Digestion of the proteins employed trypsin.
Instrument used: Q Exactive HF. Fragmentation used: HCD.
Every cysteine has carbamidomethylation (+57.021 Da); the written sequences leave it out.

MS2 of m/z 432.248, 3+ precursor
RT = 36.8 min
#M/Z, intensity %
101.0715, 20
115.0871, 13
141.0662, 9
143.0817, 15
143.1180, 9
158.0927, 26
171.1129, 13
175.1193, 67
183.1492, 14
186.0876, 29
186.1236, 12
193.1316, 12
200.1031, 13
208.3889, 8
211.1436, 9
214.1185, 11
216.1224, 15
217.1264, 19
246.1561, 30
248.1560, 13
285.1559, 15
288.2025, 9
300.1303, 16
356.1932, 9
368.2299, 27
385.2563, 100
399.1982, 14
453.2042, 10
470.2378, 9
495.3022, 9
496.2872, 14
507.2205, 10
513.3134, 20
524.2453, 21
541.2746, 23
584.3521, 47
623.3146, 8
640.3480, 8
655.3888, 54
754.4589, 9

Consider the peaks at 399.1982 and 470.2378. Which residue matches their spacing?
The separation is 71.0396, consistent with alanine (A) at residue mass 71.0371.

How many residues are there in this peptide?
Residue count: 13.

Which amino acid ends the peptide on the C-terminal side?
Arginine (R).

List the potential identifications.
NANVAAVAAQPLR
ID confidence: 99%
Not ruled out: -

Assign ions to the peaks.
101.0715 [imm. Q]; 115.0871 [int AA-CO]; 143.0817 [int AA]; 143.1180 [int VA-CO]; 158.0927 [a2]; 171.1129 [int VA]; 175.1193 [y1]; 183.1492 [int PL-CO]; 186.0876 [b2]; 186.1236 [int NV-CO]; 193.1316 [y3++]; 200.1031 [int AQ]; 211.1436 [int PL]; 214.1185 [int NV]; 285.1559 [int ANV]; 288.2025 [y2]; 300.1303 [b3]; 356.1932 [int ANVA]; 368.2299 [y3-NH3]; 385.2563 [y3]; 399.1982 [b4]; 470.2378 [b5]; 495.3022 [y4-H2O]; 496.2872 [y4-NH3]; 513.3134 [y4]; 524.2453 [b6-NH3]; 541.2746 [b6]; 584.3521 [y5]; 623.3146 [b7-NH3]; 640.3480 [b7]; 655.3888 [y6]; 754.4589 [y7]

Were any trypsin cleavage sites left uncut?
There are none.

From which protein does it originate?
Apolipoprotein E (NOP53, A0ABI7Y5R7), residues 423 to 435.

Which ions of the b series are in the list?
b2, b3, b4, b5, b6 and b7.